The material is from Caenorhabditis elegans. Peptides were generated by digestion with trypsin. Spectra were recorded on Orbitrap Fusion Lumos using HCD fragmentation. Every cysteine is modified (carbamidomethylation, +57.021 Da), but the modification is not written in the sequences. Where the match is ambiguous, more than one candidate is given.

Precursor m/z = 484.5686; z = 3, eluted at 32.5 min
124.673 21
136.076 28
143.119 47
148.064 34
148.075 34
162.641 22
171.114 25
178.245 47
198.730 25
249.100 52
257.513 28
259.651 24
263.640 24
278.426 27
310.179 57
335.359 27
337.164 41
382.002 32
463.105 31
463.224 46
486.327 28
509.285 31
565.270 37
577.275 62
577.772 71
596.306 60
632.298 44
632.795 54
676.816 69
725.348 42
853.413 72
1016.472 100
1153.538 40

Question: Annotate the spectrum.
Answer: [(310.179, "y2+"), (596.306, "y5+"), (725.348, "y6+"), (853.413, "y7+"), (1016.472, "y8+"), (1153.538, "y9+"), (577.275, "y9++"), (676.816, "y11++"), (171.114, "b2+"), (632.298, "y10-H2O++"), (632.795, "y10-NH3++"), (143.119, "a2+"), (337.164, "int AQH"), (136.076, "immonium Y"), (577.772, "y9++ 13C")]

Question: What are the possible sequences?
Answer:
* VAQHYQESAQYK | confident

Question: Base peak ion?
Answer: The peak at m/z 1016.472 is assigned to y8+, which represents the last 8 residues (YQESAQYK), charge 1+.

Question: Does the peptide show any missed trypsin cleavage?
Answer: No site was missed.

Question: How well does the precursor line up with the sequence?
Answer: Referenced to the computed m/z of 484.5686, the error is -0.1 ppm.